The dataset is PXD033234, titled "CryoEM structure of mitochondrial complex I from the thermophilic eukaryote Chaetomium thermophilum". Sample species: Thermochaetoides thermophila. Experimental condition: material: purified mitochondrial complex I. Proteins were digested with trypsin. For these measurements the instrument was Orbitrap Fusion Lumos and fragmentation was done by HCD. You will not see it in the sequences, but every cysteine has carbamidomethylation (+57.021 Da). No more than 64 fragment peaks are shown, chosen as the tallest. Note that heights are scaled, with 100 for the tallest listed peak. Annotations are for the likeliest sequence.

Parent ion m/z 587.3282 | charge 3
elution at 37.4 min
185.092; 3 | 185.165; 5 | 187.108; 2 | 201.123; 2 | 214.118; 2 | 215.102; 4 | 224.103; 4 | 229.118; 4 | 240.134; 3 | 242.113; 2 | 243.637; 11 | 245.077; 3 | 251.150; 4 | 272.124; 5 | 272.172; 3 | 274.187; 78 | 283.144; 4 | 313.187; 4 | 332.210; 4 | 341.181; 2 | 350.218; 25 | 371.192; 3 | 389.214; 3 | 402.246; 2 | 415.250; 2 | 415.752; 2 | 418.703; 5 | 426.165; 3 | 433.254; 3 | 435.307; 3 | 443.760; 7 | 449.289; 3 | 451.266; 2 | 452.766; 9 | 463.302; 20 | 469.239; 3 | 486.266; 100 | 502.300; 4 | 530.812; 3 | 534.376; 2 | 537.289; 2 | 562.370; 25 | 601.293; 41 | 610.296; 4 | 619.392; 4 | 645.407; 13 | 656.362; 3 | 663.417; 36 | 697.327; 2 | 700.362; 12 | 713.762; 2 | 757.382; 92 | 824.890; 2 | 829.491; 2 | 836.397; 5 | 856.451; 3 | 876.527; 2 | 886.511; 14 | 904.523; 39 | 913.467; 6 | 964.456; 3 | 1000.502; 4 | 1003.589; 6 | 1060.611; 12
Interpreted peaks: 274.187 = y2, 389.214 = y3, 486.266 = y4, 243.637 = y4^2, 601.293 = y5, 700.362 = y6, 757.382 = y7, 856.451 = y8, 913.467 = y9, 1000.502 = y10, 350.218 = b3, 463.302 = b4, 562.370 = b5, 663.417 = b6, 332.210 = b6^2, 904.523 = b9, 452.766 = b9^2, 1003.589 = b10, 502.300 = b10^2, 1060.611 = b11, 530.812 = b11^2, 469.239 = y4-17, 645.407 = b6-18, 829.491 = b8-18, 415.250 = b8-18^2, 886.511 = b9-18, 443.760 = b9-18^2, 185.165 = a2, 435.307 = a4, 534.376 = a5, 876.527 = a9, 185.092 = internal-PS, 187.108 = internal-VD-28, 201.123 = internal-VT, 214.118 = internal-GVG, 215.102 = internal-VD, 224.103 = internal-PSG-18, 242.113 = internal-PSG, 251.150 = internal-HL, 272.124 = internal-GVD, 313.187 = internal-GVGV, 341.181 = internal-PSGV, 371.192 = internal-VGVD, 449.289 = internal-VHLV, 451.266 = internal-HLVT, 415.752 = b8-18^2 iso1
Call: LVHLVTPSGVGVDPDVR (0.99)
Chemical formula: C78H130N22O24 | Protein: Acetyl-CoA hydrolase (CTHT_0015140, G0S1X1) | Location: 1052-1068 | Organism: Chaetomium thermophilum | Neutral mass: 1758.963 Da
Probably mixed in: FYDIAWGAPSDQHPR [z=3] - 272.172 = y2, 426.165 = b3, 537.289 = y4, 836.397 = y7, 964.456 = y9